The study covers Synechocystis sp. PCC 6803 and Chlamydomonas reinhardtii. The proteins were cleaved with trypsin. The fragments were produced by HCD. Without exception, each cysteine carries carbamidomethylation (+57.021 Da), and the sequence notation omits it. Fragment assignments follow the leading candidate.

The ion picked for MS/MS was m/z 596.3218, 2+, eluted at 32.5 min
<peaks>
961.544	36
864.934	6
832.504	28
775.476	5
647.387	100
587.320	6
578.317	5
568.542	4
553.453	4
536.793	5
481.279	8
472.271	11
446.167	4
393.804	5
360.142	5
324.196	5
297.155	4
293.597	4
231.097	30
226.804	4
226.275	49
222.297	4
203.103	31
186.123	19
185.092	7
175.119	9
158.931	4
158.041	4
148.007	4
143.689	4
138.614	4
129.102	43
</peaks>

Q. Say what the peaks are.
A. y(1) (175.119), y(5) (647.387), y(5)²⁺ (324.196), y(6) (775.476), y(7) (832.504), y(8) (961.544), y(8)²⁺ (481.279), b(2) (231.097), b(3) (360.142), y(8)-H2O²⁺ (472.271), y(9)-H2O²⁺ (536.793), a(2) (203.103), p-H2O²⁺ (587.320), internal GK (186.123)

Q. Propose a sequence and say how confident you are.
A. TEEGKPYVLR [firm]